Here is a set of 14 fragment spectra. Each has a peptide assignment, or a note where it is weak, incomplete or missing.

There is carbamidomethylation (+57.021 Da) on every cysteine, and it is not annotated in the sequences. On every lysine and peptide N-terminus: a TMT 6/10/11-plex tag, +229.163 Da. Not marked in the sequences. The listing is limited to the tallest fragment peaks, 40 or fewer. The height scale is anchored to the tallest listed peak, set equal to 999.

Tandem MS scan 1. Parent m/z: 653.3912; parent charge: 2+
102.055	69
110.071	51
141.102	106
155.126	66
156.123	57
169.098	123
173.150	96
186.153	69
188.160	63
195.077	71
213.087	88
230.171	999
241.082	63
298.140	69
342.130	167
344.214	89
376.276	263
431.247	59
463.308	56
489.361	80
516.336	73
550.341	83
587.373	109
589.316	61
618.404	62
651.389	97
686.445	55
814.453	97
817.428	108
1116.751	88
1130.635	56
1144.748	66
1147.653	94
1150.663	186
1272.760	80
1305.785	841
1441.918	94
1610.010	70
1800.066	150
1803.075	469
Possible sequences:
* NSTGVEIK (prob. 90%)
Precursor mass error: -2.1 ppm | Cleavages seen: 6 of 7
Fragment matches: intact tag at 230.17, precursor at 1305.79, y1 at 376.28, b6 at 817.43, b1 at 344.21, y2 at 489.36, immonium E at 102.06, y3 at 618.40, b4 at 589.32, b2 at 431.25

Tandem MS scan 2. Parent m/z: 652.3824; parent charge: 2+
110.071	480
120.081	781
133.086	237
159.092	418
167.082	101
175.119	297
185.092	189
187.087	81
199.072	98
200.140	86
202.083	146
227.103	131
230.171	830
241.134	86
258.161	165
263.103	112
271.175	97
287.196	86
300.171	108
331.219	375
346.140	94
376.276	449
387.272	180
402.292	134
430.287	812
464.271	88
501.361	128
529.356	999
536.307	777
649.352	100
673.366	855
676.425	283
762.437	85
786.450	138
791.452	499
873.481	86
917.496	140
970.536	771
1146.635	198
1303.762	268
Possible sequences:
* FSPLQDVLR (prob. 90%)
Precursor mass error: +0.3 ppm | Cleavages seen: 3 of 8
Fragment matches: intact tag at 230.17, immonium F at 120.08, y1 at 175.12, precursor at 1303.76, y3 at 387.27, b6 at 917.50, y2-NH3 at 271.18, b2 at 464.27

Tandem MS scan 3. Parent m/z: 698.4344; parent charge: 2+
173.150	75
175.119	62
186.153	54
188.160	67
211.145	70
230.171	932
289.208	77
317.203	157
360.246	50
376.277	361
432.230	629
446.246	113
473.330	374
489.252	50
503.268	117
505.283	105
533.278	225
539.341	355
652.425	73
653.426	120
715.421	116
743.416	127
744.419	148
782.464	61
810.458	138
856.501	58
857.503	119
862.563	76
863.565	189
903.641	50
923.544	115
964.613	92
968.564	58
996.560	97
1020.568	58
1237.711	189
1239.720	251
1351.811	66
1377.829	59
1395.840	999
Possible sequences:
* SEGPPLLPK (prob. 99%)
Precursor mass error: +0.3 ppm | Cleavages seen: 6 of 8
Fragment matches: intact tag at 230.17, y2 at 473.33, y1 at 376.28, b1 at 317.20, b6 at 810.46, b3 at 503.27, b7 at 923.54, b2 at 446.25, a1 at 289.21, a6 at 782.46

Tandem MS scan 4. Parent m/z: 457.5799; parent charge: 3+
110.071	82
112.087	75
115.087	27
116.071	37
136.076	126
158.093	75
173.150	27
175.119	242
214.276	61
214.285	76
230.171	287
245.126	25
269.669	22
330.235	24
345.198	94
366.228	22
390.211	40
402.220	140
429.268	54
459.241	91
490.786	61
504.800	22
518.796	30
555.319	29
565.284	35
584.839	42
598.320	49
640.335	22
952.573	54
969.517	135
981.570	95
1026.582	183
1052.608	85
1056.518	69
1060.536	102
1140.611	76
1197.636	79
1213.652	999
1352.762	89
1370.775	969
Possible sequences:
* GDYNKCR (prob. 95%)
Precursor mass error: +0.0 ppm | Cleavages seen: 4 of 6
Fragment matches: intact tag at 230.17, y1 at 175.12, b2 at 402.22, y5 at 969.52, immonium Y at 136.08, y1-NH3 at 158.09, immonium R-NH3 at 112.09, b3 at 565.28, b5^2 at 518.80

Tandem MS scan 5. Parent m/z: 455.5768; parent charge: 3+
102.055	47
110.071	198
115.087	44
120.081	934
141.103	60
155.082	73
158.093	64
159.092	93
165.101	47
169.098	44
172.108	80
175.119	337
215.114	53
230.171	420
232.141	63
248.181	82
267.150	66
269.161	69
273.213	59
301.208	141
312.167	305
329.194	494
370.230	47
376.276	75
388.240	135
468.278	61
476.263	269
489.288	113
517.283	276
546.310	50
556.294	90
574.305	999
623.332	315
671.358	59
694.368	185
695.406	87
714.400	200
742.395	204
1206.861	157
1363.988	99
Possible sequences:
* ASEGPAFFPGR (prob. 99%)
Precursor mass error: -0.1 ppm | Cleavages seen: 10 of 10
Fragment matches: b4 at 574.31, immonium F at 120.08, y3 at 329.19, intact tag at 230.17, y1 at 175.12, y5 at 623.33, y5^2 at 312.17, b3 at 517.28, y4 at 476.26, b6 at 742.40, a6 at 714.40, y6 at 694.37, b1 at 301.21, b2 at 388.24, a3 at 489.29, b4-H2O at 556.29, int. GP at 155.08, y1-NH3 at 158.09, y2 at 232.14, int. PA-CO at 141.10, b5 at 671.36, a1 at 273.21, y2-NH3 at 215.11, a4 at 546.31, immonium E at 102.06, y3^2 at 165.10, b2-H2O at 370.23, int. PA at 169.10

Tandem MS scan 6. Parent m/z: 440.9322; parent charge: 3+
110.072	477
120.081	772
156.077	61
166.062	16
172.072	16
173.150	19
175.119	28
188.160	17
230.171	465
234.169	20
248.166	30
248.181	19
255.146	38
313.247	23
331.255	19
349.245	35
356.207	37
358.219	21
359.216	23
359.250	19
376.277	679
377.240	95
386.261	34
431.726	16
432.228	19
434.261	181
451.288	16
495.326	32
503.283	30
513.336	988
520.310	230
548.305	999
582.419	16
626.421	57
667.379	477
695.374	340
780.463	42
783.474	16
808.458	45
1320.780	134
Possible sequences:
* FGNFIHK (prob. 99%)
Precursor mass error: -0.6 ppm | Cleavages seen: 6 of 6
Fragment matches: b3 at 548.31, y2 at 513.34, immonium F at 120.08, y1 at 376.28, a4 at 667.38, immonium H at 110.07, intact tag at 230.17, b4 at 695.37, a3 at 520.31, b2 at 434.26, precursor at 1320.78, b1 at 377.24, y3 at 626.42, b5 at 808.46, a5 at 780.46, a1 at 349.25, y2-H2O at 495.33, int. GNFI at 432.23, y1-NH3 at 359.25, int. GN at 172.07

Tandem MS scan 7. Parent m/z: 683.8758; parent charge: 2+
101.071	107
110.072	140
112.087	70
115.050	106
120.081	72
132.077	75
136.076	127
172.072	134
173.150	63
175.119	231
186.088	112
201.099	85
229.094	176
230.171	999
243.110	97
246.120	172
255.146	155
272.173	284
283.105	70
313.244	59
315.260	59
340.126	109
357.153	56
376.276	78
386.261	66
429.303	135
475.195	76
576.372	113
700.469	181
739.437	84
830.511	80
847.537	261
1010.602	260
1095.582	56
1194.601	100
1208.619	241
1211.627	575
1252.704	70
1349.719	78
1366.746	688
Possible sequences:
* FFLSHPAYR (prob. 60%)
* something else (prob. 40%)
Fragment matches: intact tag at 230.17, precursor at 1366.75, y1 at 175.12, immonium H at 110.07, immonium Y at 136.08, immonium F at 120.08, immonium R-NH3 at 112.09

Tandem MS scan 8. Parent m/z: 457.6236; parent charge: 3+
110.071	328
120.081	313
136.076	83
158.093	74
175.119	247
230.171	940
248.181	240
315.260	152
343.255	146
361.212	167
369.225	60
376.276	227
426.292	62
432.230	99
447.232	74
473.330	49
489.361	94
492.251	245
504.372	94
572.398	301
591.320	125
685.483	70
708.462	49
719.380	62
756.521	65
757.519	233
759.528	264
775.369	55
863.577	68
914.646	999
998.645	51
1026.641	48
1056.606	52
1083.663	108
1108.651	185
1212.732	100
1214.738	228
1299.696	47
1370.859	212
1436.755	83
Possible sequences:
* LKYYGLR (prob. 90%)
Precursor mass error: +0.2 ppm | Cleavages seen: 5 of 6
Fragment matches: intact tag at 230.17, y1 at 175.12, precursor at 1370.86, a1 at 315.26, b1 at 343.26, b5 at 1083.66, immonium Y at 136.08, y1-NH3 at 158.09, b3 at 863.58, a4 at 998.65, b4 at 1026.64

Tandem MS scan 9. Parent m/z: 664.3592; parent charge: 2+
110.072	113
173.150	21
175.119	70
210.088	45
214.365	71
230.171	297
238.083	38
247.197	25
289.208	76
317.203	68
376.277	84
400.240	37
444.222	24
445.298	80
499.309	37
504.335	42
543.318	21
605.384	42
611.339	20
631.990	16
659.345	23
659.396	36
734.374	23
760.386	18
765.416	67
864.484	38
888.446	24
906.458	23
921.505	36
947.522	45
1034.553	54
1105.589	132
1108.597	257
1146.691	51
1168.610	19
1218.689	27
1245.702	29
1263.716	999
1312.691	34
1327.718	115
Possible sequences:
* SM[Oxidation]VCTQK (prob. 90%)
Precursor mass error: -0.2 ppm | Cleavages seen: 6 of 6
Fragment matches: intact tag at 230.17, precursor at 1327.72, y1 at 376.28, a1 at 289.21, b1 at 317.20, y4 at 765.42, y6-CH4SO at 947.52, y2 at 504.34, y3 at 605.38, y5 at 864.48, b3-CH4SO at 499.31, b2-CH4SO at 400.24, b6-CH4SO at 888.45, b4-CH4SO at 659.35, b5-CH4SO at 760.39

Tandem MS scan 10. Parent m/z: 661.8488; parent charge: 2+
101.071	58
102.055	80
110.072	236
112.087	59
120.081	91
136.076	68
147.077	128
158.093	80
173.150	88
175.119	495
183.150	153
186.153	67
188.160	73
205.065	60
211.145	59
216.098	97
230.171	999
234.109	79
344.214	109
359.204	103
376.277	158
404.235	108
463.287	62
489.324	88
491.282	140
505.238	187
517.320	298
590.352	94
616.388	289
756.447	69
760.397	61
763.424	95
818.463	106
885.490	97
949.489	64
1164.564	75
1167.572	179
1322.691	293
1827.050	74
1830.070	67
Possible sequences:
* NFVLDNTDR (prob. 99%)
Precursor mass error: +0.1 ppm | Cleavages seen: 5 of 8
Fragment matches: intact tag at 230.17, y1 at 175.12, precursor at 1322.69, y4 at 505.24, b2 at 491.28, b1 at 344.21, b5 at 818.46, b3 at 590.35, immonium F at 120.08, y1-NH3 at 158.09, a2 at 463.29, immonium R-NH3 at 112.09

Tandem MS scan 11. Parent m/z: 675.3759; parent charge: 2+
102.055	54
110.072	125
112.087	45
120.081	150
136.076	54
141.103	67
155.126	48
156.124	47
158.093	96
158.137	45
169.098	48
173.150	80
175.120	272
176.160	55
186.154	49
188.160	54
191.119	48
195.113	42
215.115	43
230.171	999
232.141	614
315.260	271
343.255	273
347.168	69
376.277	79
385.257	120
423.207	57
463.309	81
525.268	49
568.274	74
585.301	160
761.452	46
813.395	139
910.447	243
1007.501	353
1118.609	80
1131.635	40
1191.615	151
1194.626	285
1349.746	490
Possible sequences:
* LPPPMPPSER (prob. 99%)
Precursor mass error: -0.3 ppm | Cleavages seen: 5 of 9
Fragment matches: intact tag at 230.17, precursor at 1349.75, y9 at 1007.50, b1 at 343.26, y1 at 175.12, a1 at 315.26, y8 at 910.45, y5 at 585.30, y7 at 813.40, y1-NH3 at 158.09, y5-NH3 at 568.27, int. PPPM at 423.21, immonium E at 102.06, immonium R-NH3 at 112.09

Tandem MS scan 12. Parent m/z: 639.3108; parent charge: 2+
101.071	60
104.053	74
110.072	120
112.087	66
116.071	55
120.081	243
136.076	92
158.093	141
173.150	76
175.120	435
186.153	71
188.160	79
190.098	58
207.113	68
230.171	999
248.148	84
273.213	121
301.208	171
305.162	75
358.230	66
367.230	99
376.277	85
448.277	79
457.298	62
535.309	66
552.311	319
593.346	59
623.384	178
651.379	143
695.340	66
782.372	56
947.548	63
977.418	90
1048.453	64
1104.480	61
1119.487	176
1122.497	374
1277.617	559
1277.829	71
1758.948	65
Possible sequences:
* AFSCSSSFR (prob. 99%)
Precursor mass error: -0.2 ppm | Cleavages seen: 6 of 8
Fragment matches: intact tag at 230.17, precursor at 1277.62, y1 at 175.12, immonium F at 120.08, b1 at 301.21, y1-NH3 at 158.09, a1 at 273.21, y8 at 977.42, b2 at 448.28, y2-NH3 at 305.16, b3 at 535.31, b4 at 695.34, immonium R-NH3 at 112.09, b5 at 782.37

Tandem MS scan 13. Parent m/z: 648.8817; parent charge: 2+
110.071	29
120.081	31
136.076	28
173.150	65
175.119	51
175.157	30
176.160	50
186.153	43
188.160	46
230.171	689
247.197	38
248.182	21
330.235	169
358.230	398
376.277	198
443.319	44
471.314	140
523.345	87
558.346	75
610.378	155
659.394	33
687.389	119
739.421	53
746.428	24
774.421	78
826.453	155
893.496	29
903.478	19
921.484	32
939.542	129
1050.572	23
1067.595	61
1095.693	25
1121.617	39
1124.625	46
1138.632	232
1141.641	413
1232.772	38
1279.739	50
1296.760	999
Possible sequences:
* QLSESFK (prob. 99%)
Precursor mass error: -0.2 ppm | Cleavages seen: 6 of 6
Fragment matches: precursor at 1296.76, intact tag at 230.17, b1 at 358.23, y1 at 376.28, a1 at 330.24, y5 at 826.45, y3 at 610.38, b2 at 471.31, y6 at 939.54, b4 at 687.39, y2 at 523.35, b5 at 774.42, b3 at 558.35, y4 at 739.42, a2 at 443.32, a4 at 659.39, b6 at 921.48, immonium F at 120.08, a6 at 893.50, a5 at 746.43, b6-H2O at 903.48

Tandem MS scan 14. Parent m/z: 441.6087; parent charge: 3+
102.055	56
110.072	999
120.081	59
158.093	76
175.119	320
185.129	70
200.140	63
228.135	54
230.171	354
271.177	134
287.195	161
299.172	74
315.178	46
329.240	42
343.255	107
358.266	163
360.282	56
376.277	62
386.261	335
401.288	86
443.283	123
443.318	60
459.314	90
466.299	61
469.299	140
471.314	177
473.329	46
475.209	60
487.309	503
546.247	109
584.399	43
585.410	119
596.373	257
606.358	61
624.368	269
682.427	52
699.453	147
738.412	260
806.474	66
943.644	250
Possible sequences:
* GVTHNIALLR (prob. 99%)
Precursor mass error: +0.7 ppm | Cleavages seen: 7 of 9
Fragment matches: immonium H at 110.07, b3 at 487.31, intact tag at 230.17, b2 at 386.26, y1 at 175.12, b4 at 624.37, b5 at 738.41, a4 at 596.37, a2 at 358.27, b1 at 287.20, y6 at 699.45, b3-H2O at 469.30, y2-NH3 at 271.18, y5 at 585.41, a3 at 459.31, y3 at 401.29, y1-NH3 at 158.09, int. NIA at 299.17, int. IA at 185.13, int. NI-CO at 200.14, b4-H2O at 606.36, int. NI at 228.14, y6-NH3 at 682.43

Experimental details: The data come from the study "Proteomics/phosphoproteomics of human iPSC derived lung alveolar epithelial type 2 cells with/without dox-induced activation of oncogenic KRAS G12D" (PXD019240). Sampled organism(s): Homo sapiens. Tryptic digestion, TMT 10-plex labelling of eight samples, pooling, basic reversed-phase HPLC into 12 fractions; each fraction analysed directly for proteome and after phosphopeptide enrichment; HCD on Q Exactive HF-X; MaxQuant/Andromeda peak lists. Proteolysis: trypsin. Recorded on Q Exactive HF-X. Fragment m/z values are singly charged equivalents where a charge could be assigned, and as recorded otherwise.